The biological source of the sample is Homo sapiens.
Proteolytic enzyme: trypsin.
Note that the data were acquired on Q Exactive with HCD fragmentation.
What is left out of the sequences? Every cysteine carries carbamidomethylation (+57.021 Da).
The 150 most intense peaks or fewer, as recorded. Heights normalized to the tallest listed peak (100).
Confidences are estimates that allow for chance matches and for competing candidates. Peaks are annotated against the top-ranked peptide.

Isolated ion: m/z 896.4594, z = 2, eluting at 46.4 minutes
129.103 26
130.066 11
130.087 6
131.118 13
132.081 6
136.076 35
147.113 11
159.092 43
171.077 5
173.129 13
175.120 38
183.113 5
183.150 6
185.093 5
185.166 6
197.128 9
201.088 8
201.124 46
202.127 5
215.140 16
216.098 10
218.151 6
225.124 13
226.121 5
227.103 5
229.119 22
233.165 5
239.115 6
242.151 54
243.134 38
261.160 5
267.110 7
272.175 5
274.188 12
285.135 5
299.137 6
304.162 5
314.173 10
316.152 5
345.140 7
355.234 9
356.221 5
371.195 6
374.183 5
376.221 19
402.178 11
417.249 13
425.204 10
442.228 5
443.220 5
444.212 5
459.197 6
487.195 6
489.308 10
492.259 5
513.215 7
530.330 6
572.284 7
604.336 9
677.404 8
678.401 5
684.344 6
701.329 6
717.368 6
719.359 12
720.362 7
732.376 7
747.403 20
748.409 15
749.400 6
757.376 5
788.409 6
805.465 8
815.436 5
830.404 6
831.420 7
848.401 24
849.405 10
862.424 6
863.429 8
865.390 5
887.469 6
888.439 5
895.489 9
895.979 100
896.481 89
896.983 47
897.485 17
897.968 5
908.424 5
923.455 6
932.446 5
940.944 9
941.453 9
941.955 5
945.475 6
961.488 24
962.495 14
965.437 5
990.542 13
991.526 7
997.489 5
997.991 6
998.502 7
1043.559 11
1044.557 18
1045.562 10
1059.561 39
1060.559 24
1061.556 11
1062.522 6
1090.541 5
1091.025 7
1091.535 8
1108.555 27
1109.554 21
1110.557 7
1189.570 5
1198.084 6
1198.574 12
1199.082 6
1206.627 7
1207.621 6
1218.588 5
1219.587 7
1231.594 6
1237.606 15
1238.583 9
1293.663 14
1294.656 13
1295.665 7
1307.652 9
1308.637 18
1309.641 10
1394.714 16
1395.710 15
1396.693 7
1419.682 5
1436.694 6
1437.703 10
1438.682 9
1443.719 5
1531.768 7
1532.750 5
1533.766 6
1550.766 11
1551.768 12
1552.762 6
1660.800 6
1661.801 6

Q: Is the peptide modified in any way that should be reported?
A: Yes. To report: deamidation on Q6 and deamidation on Q9.

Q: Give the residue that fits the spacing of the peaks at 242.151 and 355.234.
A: With a residue mass of 113.084, leucine or isoleucine (L/I) matches the gap of 113.083.

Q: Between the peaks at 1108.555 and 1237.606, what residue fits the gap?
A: Observed 129.051, residue mass 129.043, matched to glutamine (Q) with deamidation.

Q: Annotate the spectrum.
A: 129.103 y(1)-18 | 130.087 y(1)-17 | 147.113 y(1) | 201.124 y(2)-17 | 202.127 y(2)-17 M+1 | 218.151 y(2) | 225.124 b(2)-17 | 242.151 b(2) | 314.173 LEA internal | 316.152 DIS internal | 355.234 b(3) | 371.195 QLE internal | 376.221 y(4) | 442.228 QLEA internal | 489.308 y(5) | 604.336 y(6) | 719.359 y(7) | 720.362 y(7) M+1 | 831.420 b(7) | 848.401 y(8) | 849.405 y(8) M+1 | 961.488 y(9) | 962.495 y(9) M+1 | 1090.541 y(10)-18 | 1108.555 y(10) | 1109.554 y(10) M+1 | 1110.557 y(10) M+2 | 1219.587 y(11)-18 | 1237.606 y(11) | 1308.637 y(12) | 1309.641 y(12) M+1 | 1419.682 y(13)-18 | 1532.750 y(14)-18 | 1533.766 y(14)-18 M+1 | 1550.766 y(14) | 1551.768 y(14) M+1 | 1552.762 y(14) M+2 | 1660.800 y(15)-18 | 1661.801 y(15)-18 M+1

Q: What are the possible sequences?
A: LQLEAQ[+0.9840]FLQ[+0.9840]DDISAAK
How sure: 0.99